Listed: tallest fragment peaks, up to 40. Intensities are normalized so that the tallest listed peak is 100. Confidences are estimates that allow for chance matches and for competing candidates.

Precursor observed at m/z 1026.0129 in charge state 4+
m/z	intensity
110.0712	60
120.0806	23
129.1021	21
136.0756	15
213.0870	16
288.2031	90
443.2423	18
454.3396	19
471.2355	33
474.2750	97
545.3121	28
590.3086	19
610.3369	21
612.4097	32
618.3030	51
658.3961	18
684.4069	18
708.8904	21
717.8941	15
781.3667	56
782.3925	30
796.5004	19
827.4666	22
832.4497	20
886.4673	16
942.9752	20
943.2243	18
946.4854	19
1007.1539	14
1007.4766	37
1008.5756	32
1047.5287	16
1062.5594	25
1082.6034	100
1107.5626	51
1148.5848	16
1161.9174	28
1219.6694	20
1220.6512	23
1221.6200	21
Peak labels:
m/z 110.0712: H immonium
m/z 120.0806: F immonium
m/z 136.0756: Y immonium
m/z 288.2031: y2
m/z 443.2423: a4
m/z 471.2355: b4
m/z 474.2750: y4
m/z 590.3086: a5
m/z 610.3369: y11^2+
m/z 618.3030: b5
m/z 684.4069: y6
m/z 781.3667: b6
m/z 827.4666: y15-NH3^2+
m/z 1007.1539: b26^3+
m/z 1007.4766: b8
m/z 1062.5594: y19^2+
m/z 1082.6034: y10
m/z 1107.5626: y30^3+
m/z 1161.9174: y31^3+
m/z 1219.6694: y11
Candidate: GIYHFYPEGALNMSFHISNHDQPLIHPVCVPLADLR
Confidence in the match: 90%
Competing matches: none found
Modified residues: none; Mass error: +0.9 ppm; Intensity explained: 66%; Cleavages seen: 10 of 35; Source protein: Alpha-1,3-galactosidase B (glaB, B2UNU8); Protein positions: 258-293; Measured neutral mass: 4100.022 Da; Residues the ladder does not order: G1-H4, P7-E8, G9-I17, S18-I25, P27-V30, P31-L32, A33-D34, L35-R36

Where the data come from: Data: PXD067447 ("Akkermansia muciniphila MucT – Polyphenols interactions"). In terms of species, the sample is from Akkermansia muciniphila ATCC BAA-835. Sample details: strain: MucT (ATCC BAA-835); material: cells; medium: basal medium; treatment: vehicle control; time: 21 h. The proteins underwent trypsin digestion. Mass spectrometer: Orbitrap Exploris 480. Fragmentation method: HCD.